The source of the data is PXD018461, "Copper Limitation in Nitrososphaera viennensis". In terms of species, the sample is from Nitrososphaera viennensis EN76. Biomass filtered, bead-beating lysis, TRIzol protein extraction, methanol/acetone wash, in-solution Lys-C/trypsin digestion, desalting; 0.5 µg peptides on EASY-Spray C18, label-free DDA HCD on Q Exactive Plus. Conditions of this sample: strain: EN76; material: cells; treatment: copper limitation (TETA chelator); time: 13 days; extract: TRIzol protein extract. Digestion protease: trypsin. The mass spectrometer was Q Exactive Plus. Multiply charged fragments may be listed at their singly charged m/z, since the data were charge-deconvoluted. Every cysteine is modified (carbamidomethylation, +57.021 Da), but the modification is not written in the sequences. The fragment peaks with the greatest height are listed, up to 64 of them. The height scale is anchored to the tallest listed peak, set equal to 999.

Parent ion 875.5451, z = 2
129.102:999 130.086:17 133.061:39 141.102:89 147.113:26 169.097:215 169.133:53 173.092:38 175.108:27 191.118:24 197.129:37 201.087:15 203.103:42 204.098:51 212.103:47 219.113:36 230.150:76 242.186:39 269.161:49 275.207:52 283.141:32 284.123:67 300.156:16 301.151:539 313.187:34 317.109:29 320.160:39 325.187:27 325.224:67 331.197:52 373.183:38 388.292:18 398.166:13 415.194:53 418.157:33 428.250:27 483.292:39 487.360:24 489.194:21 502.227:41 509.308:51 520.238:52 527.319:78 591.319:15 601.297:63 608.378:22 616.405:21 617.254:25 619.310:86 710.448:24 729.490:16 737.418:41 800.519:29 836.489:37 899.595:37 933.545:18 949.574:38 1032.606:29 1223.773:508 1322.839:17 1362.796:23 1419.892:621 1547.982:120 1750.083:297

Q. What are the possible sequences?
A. TTKPVPNIVALEVLKK
ID confidence: 99%

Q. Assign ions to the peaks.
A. 147.113 -> y1 +K, 275.207 -> y2 +K, 388.292 -> y3 +L, 487.360 -> y4 +V, 616.405 -> y5 +E, 729.490 -> y6 +L, 800.519 -> y7 +A, 899.595 -> y8 +V, 1223.773 -> y11 +PNI, 1322.839 -> y12 +V, 1419.892 -> y13 +P, 710.448 -> y13++, 1547.982 -> y14 +K, 203.103 -> b2 +TT, 331.197 -> b3 +K, 428.250 -> b4 +P, 527.319 -> b5 +V, 1362.796 -> b13, 129.102 -> y1-H2O, 130.086 -> y1-NH3, 313.187 -> b3-H2O, 509.308 -> b5-H2O, 933.545 -> b9-NH3, 175.108 -> a2, 1750.083 -> parent, 325.187 -> internal-PNI, 325.224 -> internal-KPV, 608.378 -> internal-PNIVAL

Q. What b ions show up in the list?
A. b2, b3, b4, b5 and b13.

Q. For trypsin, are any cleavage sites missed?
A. The enzyme failed to cut after K15, giving a count of 1.

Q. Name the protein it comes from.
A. Ferritin, Dps family protein (dps3, A0A060HM71), residues 9 to 24.

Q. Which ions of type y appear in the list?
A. y1, y2, y3, y4, y5, y6, y7, y8, y11, y12, y13 and y14.